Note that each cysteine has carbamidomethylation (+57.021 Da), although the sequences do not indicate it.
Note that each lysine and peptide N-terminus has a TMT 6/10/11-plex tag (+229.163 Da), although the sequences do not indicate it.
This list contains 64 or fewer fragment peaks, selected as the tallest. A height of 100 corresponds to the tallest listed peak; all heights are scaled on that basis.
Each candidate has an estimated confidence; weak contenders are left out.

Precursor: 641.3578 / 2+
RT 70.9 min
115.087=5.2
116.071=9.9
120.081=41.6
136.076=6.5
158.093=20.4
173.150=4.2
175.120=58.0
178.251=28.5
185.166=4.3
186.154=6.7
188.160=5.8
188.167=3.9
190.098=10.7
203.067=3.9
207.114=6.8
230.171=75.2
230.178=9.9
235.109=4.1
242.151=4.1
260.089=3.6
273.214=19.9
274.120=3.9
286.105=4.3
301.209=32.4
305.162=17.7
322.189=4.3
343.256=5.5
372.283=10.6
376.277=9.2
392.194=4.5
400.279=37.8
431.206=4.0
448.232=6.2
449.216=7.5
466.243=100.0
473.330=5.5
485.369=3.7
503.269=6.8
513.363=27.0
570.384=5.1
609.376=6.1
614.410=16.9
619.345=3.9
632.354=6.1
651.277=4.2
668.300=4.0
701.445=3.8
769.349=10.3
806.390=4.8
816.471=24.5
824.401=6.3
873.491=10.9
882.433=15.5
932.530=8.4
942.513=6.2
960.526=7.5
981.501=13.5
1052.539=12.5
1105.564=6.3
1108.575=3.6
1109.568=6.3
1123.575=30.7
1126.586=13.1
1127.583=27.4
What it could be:
#1 AVITSDGSFR | secure, 99%
Elemental formula: C53[13C]4H93N14[15N]O18
Error: +6.5 ppm
Matched intensity: 70%
Backbone bonds with an ion: 9 of 9
Measured neutral mass: 1280.701 Da
Residues the ladder does not order: none
Ions assigned:
mz,ion
120.081,imm. F
158.093,y1-NH3
175.120,y1
203.067,internal-SD
207.114,internal-SF-CO
230.171,cleaved tag
235.109,internal-SF
260.089,internal-SDG
273.214,a1
301.209,b1
305.162,y2-NH3
322.189,y2
372.283,a2
392.194,y3-NH3
400.279,b2
448.232,y4-H2O
449.216,y4-NH3
466.243,y4
485.369,a3
513.363,b3
614.410,b4
632.354,precursor-H2O(2+)
651.277,y6-NH3
668.300,y6
701.445,b5
769.349,y7
816.471,b6
873.491,b7
882.433,y8
932.530,a8
942.513,b8-H2O
960.526,b8
981.501,y9

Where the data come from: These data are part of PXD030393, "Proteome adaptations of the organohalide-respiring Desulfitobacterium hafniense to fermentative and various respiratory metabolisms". Sampled organism(s): Desulfitobacterium hafniense DCB-2. Conditions of this sample: strain: DCB-2; material: cells; extract: OFF-Gel peptide fraction; fraction: 07. The proteins were cleaved with trypsin. Fragmentation by HCD; spectra measured on Orbitrap Fusion Lumos.